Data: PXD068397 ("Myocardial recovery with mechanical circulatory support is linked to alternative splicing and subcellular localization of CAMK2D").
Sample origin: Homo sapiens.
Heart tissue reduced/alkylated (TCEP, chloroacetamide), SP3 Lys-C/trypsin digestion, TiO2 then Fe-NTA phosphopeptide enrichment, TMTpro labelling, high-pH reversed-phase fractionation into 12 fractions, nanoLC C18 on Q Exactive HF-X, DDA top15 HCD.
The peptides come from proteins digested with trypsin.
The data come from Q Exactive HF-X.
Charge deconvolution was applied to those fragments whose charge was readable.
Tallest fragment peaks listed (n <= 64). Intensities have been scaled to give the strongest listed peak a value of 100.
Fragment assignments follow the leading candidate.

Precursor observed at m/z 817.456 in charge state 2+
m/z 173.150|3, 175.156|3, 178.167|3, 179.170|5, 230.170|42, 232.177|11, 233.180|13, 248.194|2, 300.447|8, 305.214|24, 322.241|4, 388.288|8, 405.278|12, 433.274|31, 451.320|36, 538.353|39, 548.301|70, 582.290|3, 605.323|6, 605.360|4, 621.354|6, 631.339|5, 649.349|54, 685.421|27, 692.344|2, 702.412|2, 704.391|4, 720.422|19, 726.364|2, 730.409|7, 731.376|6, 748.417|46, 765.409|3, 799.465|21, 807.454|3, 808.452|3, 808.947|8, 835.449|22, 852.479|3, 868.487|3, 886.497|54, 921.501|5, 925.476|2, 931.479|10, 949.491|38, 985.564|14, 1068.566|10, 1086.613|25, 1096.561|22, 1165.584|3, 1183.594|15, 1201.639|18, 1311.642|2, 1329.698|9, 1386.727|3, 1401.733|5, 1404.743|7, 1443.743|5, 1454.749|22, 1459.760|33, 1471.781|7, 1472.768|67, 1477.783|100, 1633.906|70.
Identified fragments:
| m/z | ion |
|---|---|
| 451.320 | y1 +K(+304.21) |
| 538.353 | y2 +S |
| 685.421 | y3 +F |
| 799.465 | y4 +N |
| 886.497 | y5 +S |
| 985.564 | y6 +V |
| 1086.613 | y7 +T |
| 1201.639 | y8 +D |
| 433.274 | b1 +(+304.21)-Q |
| 548.301 | b2 +D |
| 649.349 | b3 +T |
| 748.417 | b4 +V |
| 835.449 | b5 +S |
| 949.491 | b6 +N |
| 1096.561 | b7 +F |
| 1183.594 | b8 +S |
| 868.487 | y5-H2O |
| 631.339 | b3-H2O |
| 730.409 | b4-H2O |
| 931.479 | b6-H2O |
| 1165.584 | b8-H2O |
| 405.278 | a1 |
| 621.354 | a3 |
| 720.422 | a4 |
| 807.454 | a5 |
| 921.501 | a6 |
| 1068.566 | a7 |
| 808.452 | parent-H2O++ |
| 808.947 | parent-NH3++ |
| 1633.906 | parent |
| 305.214 | tag ion |
Plausible peptides:
- (+304.21)-QDTVSNFSK(+304.21), 99%
Mods: a TMTpro tag on the N-terminus and a TMTpro tag on K9
Monoisotopic mass: 1632.8968 Da
Explained intensity: 64%
Bonds covered: 8 of 8
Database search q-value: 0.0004
Protein's organism: Homo sapiens
Neutral mass: 1632.897 Da
Residues whose order the peaks leave open: none